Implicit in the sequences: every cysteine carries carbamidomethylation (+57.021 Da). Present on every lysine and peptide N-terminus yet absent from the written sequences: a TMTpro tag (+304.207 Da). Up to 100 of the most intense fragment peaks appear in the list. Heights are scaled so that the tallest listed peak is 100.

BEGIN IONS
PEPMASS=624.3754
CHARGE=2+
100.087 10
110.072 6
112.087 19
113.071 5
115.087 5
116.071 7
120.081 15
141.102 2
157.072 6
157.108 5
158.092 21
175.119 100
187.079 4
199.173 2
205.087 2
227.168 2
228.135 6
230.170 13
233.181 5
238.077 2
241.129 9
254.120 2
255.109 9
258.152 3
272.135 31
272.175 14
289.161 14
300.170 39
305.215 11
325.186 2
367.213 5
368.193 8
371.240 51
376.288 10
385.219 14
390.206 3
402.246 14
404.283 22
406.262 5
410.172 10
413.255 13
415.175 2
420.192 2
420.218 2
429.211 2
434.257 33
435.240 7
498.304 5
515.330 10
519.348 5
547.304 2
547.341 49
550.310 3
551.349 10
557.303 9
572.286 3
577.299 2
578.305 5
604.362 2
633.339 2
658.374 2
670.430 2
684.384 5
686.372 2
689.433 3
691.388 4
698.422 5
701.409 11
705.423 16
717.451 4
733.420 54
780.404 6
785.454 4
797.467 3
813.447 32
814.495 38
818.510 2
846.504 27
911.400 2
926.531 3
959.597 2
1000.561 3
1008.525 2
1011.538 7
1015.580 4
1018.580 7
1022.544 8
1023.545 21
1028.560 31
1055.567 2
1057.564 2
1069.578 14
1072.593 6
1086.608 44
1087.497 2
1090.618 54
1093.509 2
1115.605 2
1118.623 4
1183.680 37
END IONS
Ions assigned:
- 175.12: y1
- 289.16: y2
- 402.25: y3
- 515.33: y4
- 701.41: y5
- 814.50: y6
- 434.26: b1
- 547.34: b2
- 733.42: b3
- 846.50: b4
- 959.60: b5
- 157.11: y1-H2O
- 158.09: y1-NH3
- 272.14: y2-NH3
- 385.22: y3-NH3
- 498.30: y4-NH3
- 684.38: y5-NH3
- 797.47: y6-NH3
- 406.26: a1
- 519.35: a2
- 705.42: a3
- 818.51: a4
- 413.26: internal LWI
- 112.09: immonium R-NH3
- 305.22: tag ion
Candidate peptides: {"ELWILNR": "firm, 99%"}
Elemental formula: C52[13C]7H95N13[15N]2O14
Calculated mass: 1246.7358 Da
Cleavages seen: 6 of 6
Protein: Aminopeptidase N (ANPEP, P15144)
Taxon: Homo sapiens
Order taken from the database: none

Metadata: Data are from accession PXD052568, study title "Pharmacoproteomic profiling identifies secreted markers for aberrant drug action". The sample derives from Homo sapiens. The study profiled the effects of 46 drugs and 8 tool compounds with different levels of liver-injury concern on the secretome of HepaRG hepatocyte-like cells, using TMT-based proteomics. Intracellular thermal proteome profiling was used to link dysregulated mechanisms to extracellular markers. Protein digestion was performed with trypsin.